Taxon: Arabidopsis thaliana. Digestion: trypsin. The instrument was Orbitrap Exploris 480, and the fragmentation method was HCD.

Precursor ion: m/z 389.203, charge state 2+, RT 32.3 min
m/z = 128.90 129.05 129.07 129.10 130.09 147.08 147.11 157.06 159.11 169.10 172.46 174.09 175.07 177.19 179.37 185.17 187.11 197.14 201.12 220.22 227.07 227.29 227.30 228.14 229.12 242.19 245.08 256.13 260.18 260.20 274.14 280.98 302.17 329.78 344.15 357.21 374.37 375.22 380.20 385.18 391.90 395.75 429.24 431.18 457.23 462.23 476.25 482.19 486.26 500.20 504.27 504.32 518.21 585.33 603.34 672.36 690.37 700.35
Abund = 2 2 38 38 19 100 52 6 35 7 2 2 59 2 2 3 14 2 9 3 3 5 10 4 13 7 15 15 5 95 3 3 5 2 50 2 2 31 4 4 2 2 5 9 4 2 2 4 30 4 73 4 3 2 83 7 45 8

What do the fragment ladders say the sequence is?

Taking the precursor at m/z 389.203 with its charge of 2+, we get a neutral mass of 776.391 Da.

y ladder as read from the C-terminus, with water plus a proton (19.018) as the base:
y1 147.11: +128.09 = K
y2 260.20: +113.09 = L/I
y3 375.22: +115.02 = D
y4 504.27: +129.05 = E
y5 603.34: +99.07 = V
y6 690.37: +87.03 = S
Whole peptide (MH+) minus the last y ion: 87.03 = S

Start at 1.007 (a proton) and follow the b series from the N-terminus:
b2 175.07: +174.06 = tentatively S + S
b3 274.14: +99.07 = V
b5 518.21: +244.07 = possibly D + E, or M(+15.99) + P (order not shown)
Difference between MH+ less water and the last b ion: 241.18 = possibly K + L/I (order not shown)

The peptide matched here is SSVEDLK; its mass is calculated as 776.392 Da. The ladders do not distinguish L from I.

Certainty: almost certain
Assigned peaks:
147.08,a2
260.20,y2
603.34,y5
504.27,y4
175.07,b2
147.11,y1
344.15,int(VED)
690.37,y6
129.10,y1-H2O
159.11,int(SV-CO)
375.22,y3
486.26,y4-H2O
130.09,y1-NH3
256.13,b3-H2O
245.08,int(ED)
187.11,int(SV)
229.12,int(VE)
431.18,int(SVED)
201.12,int(VE-CO)
672.36,y6-H2O
169.10,int(SV-H2O)
242.19,y2-H2O
157.06,b2-H2O
302.17,y5^2+
380.20,p-H2O^2+
500.20,b5-H2O
457.23,int(VEDL)
385.18,b4-H2O
227.07,int(ED-H2O)
518.21,b5
274.14,b3
585.33,y5-H2O
357.21,y3-H2O